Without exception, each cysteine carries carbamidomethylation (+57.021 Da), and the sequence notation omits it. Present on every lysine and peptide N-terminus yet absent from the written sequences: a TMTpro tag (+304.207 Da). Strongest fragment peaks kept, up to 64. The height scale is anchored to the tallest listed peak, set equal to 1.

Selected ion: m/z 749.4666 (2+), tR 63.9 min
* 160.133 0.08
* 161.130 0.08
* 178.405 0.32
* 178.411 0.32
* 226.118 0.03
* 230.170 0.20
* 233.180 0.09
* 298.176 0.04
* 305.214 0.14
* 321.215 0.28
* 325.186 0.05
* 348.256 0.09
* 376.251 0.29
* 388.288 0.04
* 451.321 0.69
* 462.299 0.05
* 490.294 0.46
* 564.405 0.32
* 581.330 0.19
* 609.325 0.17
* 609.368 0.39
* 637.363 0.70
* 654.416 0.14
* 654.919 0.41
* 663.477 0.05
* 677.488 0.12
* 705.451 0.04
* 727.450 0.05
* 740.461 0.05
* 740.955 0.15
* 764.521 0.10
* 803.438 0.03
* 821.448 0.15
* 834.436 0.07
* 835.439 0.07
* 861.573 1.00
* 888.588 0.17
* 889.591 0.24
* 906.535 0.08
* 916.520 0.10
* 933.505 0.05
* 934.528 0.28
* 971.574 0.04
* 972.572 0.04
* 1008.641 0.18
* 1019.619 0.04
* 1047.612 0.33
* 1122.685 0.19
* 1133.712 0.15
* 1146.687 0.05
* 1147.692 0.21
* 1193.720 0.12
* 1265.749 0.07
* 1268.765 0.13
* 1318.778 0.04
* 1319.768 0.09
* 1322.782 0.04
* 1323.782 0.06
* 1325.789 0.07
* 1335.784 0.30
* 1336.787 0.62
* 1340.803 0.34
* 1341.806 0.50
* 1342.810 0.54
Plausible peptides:
1. ANFPSLIK (99%)
Formula: C58[13C]14H118N12[15N]4O17 | Precursor mass error: -1.7 ppm | Explained intensity: 48% | Bond coverage: 7 of 7 | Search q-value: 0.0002 | Source protein: Protein O-GlcNAcase (OGA, O60502) | Species: Homo sapiens | Observed mass: 1496.919 Da
Ion assignments:
* 160.133 0.08 unassigned
* 161.130 0.08 unassigned
* 178.405 0.32 unassigned
* 178.411 0.32 unassigned
* 226.118 0.03 unassigned
* 230.170 0.20 unassigned
* 233.180 0.09 unassigned
* 298.176 0.04 internal PSL
* 305.214 0.14 intact tag
* 321.215 0.28 unassigned
* 325.186 0.05 unassigned
* 348.256 0.09 a1
* 376.251 0.29 b1
* 388.288 0.04 unassigned
* 451.321 0.69 y1
* 462.299 0.05 a2
* 490.294 0.46 b2
* 564.405 0.32 y2
* 581.330 0.19 unassigned
* 609.325 0.17 unassigned
* 609.368 0.39 a3
* 637.363 0.70 b3
* 654.416 0.14 unassigned
* 654.919 0.41 unassigned
* 663.477 0.05 unassigned
* 677.488 0.12 y3
* 705.451 0.04 unassigned
* 727.450 0.05 unassigned
* 740.461 0.05 precursor-H2O^2+
* 740.955 0.15 precursor-NH3^2+
* 764.521 0.10 y4
* 803.438 0.03 b5-H2O
* 821.448 0.15 b5
* 834.436 0.07 unassigned
* 835.439 0.07 unassigned
* 861.573 1.00 y5
* 888.588 0.17 unassigned
* 889.591 0.24 unassigned
* 906.535 0.08 a6
* 916.520 0.10 b6-H2O
* 933.505 0.05 unassigned
* 934.528 0.28 b6
* 971.574 0.04 unassigned
* 972.572 0.04 unassigned
* 1008.641 0.18 y6
* 1019.619 0.04 a7
* 1047.612 0.33 b7
* 1122.685 0.19 y7
* 1133.712 0.15 unassigned
* 1146.687 0.05 unassigned
* 1147.692 0.21 unassigned
* 1193.720 0.12 unassigned
* 1265.749 0.07 unassigned
* 1268.765 0.13 unassigned
* 1318.778 0.04 unassigned
* 1319.768 0.09 unassigned
* 1322.782 0.04 unassigned
* 1323.782 0.06 unassigned
* 1325.789 0.07 unassigned
* 1335.784 0.30 unassigned
* 1336.787 0.62 unassigned
* 1340.803 0.34 unassigned
* 1341.806 0.50 unassigned
* 1342.810 0.54 unassigned

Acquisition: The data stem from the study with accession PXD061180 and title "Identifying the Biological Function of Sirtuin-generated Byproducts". Material from Homo sapiens was analysed. Sample conditions: strain: HCT116; material: cell lysate; extract: soluble fraction after 48-58 °C heat gradient; multiplexed treatments: water control, O-acetyl-ADP-ribose, ADP-ribose, nicotinamide, NAD, AMP (1 mM each). Digestion protease: trypsin. MS instrument: Orbitrap Fusion Lumos | fragmentation: HCD.